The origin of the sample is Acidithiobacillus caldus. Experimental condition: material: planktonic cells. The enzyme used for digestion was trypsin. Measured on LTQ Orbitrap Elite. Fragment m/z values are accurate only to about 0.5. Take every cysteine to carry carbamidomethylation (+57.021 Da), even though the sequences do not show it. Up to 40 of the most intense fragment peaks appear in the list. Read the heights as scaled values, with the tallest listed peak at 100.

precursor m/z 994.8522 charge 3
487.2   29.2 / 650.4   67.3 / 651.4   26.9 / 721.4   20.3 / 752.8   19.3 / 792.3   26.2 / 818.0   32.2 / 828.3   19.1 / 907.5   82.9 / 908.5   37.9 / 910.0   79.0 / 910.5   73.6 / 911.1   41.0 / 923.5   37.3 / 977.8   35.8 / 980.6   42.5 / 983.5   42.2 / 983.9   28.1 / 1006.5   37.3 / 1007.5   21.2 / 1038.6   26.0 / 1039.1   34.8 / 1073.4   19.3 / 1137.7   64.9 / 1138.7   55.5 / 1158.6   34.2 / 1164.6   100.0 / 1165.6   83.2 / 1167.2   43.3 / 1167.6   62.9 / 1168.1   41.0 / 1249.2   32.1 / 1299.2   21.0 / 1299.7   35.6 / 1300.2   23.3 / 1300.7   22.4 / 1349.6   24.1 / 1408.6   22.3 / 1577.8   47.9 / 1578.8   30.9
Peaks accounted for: 487.2 (y_5); 650.4 (y_6); 651.4 (y_6+i); 721.4 (y_7); 752.8 (b_14²⁺); 792.3 (y_8); 907.5 (y_9); 908.5 (y_9+i); 910.0 (b_17²⁺); 923.5 (y_19²⁺); 1006.5 (y_10); 1007.5 (y_10+i); 1038.6 (b_20²⁺); 1137.7 (b_10); 1138.7 (b_10+i); 1164.6 (y_12); 1165.6 (y_12+i); 1167.6 (b_23²⁺); 1299.2 (b_25²⁺); 1349.6 (y_14)
Best candidate: YGLPIRPVIQPAQAENAGTVDAAYTGPGR, 0.90
PTMs: none
Formula: C132H208N38O41
Bonds covered: 11 of 28
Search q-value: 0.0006
Protein's organism: Acidithiobacillus caldus